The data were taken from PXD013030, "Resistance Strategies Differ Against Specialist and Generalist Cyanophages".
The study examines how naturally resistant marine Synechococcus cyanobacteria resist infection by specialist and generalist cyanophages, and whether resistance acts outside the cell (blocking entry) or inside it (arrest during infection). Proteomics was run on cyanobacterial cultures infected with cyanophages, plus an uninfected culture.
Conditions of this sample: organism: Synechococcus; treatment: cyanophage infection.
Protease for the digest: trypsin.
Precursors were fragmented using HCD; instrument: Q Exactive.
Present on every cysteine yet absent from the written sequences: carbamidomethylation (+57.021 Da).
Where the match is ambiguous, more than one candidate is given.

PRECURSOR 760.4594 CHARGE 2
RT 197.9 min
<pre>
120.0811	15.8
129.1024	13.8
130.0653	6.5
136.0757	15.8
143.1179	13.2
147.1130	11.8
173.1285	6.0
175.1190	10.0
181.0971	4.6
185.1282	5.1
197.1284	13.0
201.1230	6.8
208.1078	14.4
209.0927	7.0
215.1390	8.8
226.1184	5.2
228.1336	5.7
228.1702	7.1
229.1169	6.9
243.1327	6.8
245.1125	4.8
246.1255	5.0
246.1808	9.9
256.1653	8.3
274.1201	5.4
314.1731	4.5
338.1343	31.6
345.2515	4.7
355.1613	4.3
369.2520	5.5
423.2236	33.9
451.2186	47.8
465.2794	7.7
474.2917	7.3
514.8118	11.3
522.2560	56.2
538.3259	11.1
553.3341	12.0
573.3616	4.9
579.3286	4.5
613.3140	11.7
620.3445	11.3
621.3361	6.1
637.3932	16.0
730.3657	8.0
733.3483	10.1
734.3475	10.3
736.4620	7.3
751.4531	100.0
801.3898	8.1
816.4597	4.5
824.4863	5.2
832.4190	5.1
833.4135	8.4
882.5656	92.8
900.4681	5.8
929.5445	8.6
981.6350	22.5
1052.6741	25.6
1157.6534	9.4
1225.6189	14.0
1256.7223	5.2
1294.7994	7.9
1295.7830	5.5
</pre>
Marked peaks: 129.10 is y1-H2O, 147.11 is y1, 185.13 is int. IA, 197.13 is int. VP, 201.12 is int. VE-CO, 208.11 is b2-H2O, 209.09 is b2-NH3, 215.14 is int. EI-CO, 226.12 is b2, 228.17 is y2-H2O, 229.12 is int. VE, 243.13 is int. EI, 246.18 is y2, 314.17 is int. EIA, 338.13 is b3-NH3, 345.25 is y3, 355.16 is b3, 451.22 is b4-NH3, 474.29 is y4, 522.26 is b5-NH3, 538.33 is int. PVLVE, 573.36 is y5, 620.34 is b6-H2O, 637.39 is int. PVLVEV, 751.45 is p-H2O^2, 816.46 is b8-H2O, 882.57 is y8, 929.54 is b9-H2O, 981.64 is y9, 1052.67 is y10, 1157.65 is b11-H2O, 1256.72 is b12-H2O, 1294.80 is y12
First choice: QPEIAVPVLVEVVK
Confidence: 99%
Other contenders: none
Monoisotopic mass: 1518.9021 Da
Precursor error: +1.4 ppm
Backbone bonds with an ion: 10 of 13
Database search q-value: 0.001
Termini: one end was not made by the enzyme